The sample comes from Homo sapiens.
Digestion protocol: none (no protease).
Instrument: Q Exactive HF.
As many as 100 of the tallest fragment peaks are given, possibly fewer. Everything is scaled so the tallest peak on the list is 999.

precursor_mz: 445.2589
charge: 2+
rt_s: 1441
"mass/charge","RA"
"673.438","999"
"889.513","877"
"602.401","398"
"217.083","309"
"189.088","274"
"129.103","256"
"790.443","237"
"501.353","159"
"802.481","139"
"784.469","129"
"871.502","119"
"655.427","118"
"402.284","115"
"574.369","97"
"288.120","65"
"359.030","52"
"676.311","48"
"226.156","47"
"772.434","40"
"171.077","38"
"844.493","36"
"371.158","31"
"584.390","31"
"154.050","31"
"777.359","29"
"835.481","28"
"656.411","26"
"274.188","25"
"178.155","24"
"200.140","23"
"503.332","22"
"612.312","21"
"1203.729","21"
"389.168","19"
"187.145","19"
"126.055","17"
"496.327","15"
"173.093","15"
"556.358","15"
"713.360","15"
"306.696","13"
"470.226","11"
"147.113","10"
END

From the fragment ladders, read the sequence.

Precursor m/z = 445.2589, charge = 2+, neutral mass = 888.503 Da.

Here is the y series, read from the C-terminus and starting from water plus a proton (19.018):
y2 274.188: +255.170 = a mass that would fit R + V
y3 402.284: +128.096 = K
y4 501.353: +99.069 = V
y5 602.401: +101.048 = T
y6 673.438: +71.037 = A
y7 802.481: +129.043 = E
Beyond the last y ion, up to the whole peptide (MH+): 87.03 = S

The b series goes from the N-terminus, and its starting value is a proton (1.007):
b2 217.083: +216.076 = a mass that would fit C + L/I, or D + T, or E + S
b3 288.120: +71.037 = A
b4 389.168: +101.048 = T
b 772.434: +383.266 = an open gap
From the last b ion to the whole peptide (MH+, less water): 99.07 = V

From b 772.434, y 274.188 and the neutral mass: 156.10 = R

So the match is SEATVKRV, and its mass works out to 888.503 Da.

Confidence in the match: very strong
What each peak is:
| m/z | ion |
|---|---|
| 173.093 | int. AT |
| 189.088 | a2 |
| 217.083 | b2 |
| 274.188 | y2 |
| 288.120 | b3 |
| 371.158 | b4-H2O |
| 389.168 | b4 |
| 402.284 | y3 |
| 470.226 | b5-H2O |
| 501.353 | y4 |
| 584.390 | y5-H2O |
| 602.401 | y5 |
| 655.427 | y6-H2O |
| 656.411 | y6-NH3 |
| 673.438 | y6 |
| 772.434 | b7 |
| 784.469 | y7-H2O |
| 802.481 | y7 |
| 889.513 | precursor |